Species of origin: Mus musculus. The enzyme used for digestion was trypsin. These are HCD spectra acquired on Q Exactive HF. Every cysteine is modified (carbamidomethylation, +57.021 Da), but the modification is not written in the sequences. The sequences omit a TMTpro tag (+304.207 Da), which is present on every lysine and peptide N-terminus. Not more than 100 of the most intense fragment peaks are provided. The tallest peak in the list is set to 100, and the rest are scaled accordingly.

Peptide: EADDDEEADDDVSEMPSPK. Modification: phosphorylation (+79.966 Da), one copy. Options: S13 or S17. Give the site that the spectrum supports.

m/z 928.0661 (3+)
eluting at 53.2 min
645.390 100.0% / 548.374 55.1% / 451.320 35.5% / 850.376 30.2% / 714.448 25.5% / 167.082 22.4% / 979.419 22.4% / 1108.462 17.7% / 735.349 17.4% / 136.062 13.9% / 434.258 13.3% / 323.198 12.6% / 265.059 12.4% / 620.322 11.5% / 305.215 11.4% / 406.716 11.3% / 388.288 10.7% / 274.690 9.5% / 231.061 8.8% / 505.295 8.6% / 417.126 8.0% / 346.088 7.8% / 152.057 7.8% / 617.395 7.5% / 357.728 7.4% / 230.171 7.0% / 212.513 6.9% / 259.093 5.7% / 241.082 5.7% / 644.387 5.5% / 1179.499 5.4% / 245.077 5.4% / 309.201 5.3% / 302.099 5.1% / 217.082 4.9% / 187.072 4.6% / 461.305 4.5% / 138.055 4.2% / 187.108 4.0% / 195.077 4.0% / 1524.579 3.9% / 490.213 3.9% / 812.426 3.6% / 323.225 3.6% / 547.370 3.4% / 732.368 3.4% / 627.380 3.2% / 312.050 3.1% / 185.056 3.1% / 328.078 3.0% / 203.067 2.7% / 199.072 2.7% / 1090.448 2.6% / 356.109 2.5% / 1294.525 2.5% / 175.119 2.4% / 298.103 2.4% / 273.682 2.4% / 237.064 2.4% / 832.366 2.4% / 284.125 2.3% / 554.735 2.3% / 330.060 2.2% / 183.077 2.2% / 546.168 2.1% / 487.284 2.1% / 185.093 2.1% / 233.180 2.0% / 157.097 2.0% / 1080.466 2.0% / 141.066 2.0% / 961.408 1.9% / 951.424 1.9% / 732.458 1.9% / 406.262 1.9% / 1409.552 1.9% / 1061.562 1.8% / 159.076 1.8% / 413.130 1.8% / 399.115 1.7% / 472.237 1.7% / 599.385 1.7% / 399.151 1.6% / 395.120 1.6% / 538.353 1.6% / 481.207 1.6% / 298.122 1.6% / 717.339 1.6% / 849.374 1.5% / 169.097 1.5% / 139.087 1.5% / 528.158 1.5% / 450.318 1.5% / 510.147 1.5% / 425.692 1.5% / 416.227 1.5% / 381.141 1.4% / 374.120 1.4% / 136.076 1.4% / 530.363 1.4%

Localization to S17 is in line with y4^2 at 406.716, y5^2 at 472.237 and y4 at 812.426; localization to S13 is not. S17 is the site: EADDDEEADDDVSEMPS[Phospho]PK.

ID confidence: 0.99
Assigned peaks: int. AD-CO at 159.08, int. VS-H2O at 169.10, int. AD at 187.07, int. VS at 187.11, int. SE-H2O at 199.07, int. DD-CO at 203.07, int. SE at 217.08, int. DD at 231.06, int. PS[Phospho]-CO at 237.06, int. EE-H2O at 241.08, int. DE at 245.08, int. EE at 259.09, int. PS[Phospho] at 265.06, y2^2 at 274.69, int. ADD at 302.10, cleaved tag at 305.22, y3-H3PO4^2 at 309.20, int. DDD at 346.09, int. DEE-H2O at 356.11, y4-H3PO4^2 at 357.73, int. DEE at 374.12, a1 at 406.26, y4^2 at 406.72, int. ADDD at 417.13, b1 at 434.26, y1 at 451.32, y5^2 at 472.24, b2-H2O at 487.28, b2 at 505.30, y2-H2O at 530.36, y2 at 548.37, y3-H3PO4 at 617.40, b3 at 620.32, y4-H3PO4 at 714.45, b4-H2O at 717.34, b4 at 735.35, y4 at 812.43, b5-H2O at 832.37, b5 at 850.38, a6 at 951.42, b6-H2O at 961.41, b6 at 979.42, y7-H3PO4 at 1061.56, a7 at 1080.47, b7-H2O at 1090.45, b7 at 1108.46, b8 at 1179.50, b9 at 1294.53, b10 at 1409.55, b11 at 1524.58